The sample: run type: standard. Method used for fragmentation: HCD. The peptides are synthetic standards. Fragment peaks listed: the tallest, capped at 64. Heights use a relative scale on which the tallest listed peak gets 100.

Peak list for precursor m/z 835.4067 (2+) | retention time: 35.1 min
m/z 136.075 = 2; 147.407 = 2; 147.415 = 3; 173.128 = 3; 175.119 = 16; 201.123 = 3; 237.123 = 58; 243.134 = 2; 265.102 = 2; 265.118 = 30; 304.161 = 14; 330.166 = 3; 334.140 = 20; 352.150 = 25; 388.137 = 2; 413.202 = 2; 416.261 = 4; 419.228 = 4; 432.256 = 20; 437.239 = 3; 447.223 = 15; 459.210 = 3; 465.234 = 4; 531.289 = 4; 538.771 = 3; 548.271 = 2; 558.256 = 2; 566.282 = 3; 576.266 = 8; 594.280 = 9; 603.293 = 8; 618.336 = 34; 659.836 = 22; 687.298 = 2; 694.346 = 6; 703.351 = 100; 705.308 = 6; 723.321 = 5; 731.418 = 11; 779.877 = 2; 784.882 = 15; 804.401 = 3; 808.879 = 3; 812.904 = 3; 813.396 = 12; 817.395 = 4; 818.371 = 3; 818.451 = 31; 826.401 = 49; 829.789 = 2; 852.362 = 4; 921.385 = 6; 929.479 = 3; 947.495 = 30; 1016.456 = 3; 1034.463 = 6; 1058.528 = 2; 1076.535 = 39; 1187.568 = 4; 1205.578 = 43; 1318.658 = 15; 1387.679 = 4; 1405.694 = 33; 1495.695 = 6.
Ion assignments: imm. Y at 136.075; int. SL-CO at 173.128; y1 at 175.119; int. SL at 201.123; a2 at 237.123; int. LE at 243.134; b2 at 265.118; y2 at 304.161; int. SLE at 330.166; b3-H2O at 334.140; b3 at 352.150; int. EEE at 388.137; y3 at 432.256; a4 at 437.239; b4-H2O at 447.223; int. SLEE at 459.210; b4 at 465.234; y8²⁺ at 538.771; a5 at 566.282; b5-H2O at 576.266; b5 at 594.280; y9²⁺ at 603.293; y4 at 618.336; y10²⁺ at 659.836; y11-H2O²⁺ at 694.346; y11²⁺ at 703.351; b6-H2O at 705.308; b6 at 723.321; y5 at 731.418; y12²⁺ at 784.882; y6 at 818.451; precursor-H2O²⁺ at 826.401; b7 at 852.362; b8-H2O at 921.385; y7-H2O at 929.479; y7 at 947.495; b9-H2O at 1034.463; y8-H2O at 1058.528; y8 at 1076.535; y9-H2O at 1187.568; y9 at 1205.578; y10 at 1318.658; y11-H2O at 1387.679; y11 at 1405.694; b12 at 1495.695
Possible peptides:
- TYSLEEESIWKER [confident, 99%]
Modified residues: none
Error: -0.4 ppm
Cleavages seen: 12 of 12
Order taken from the database: none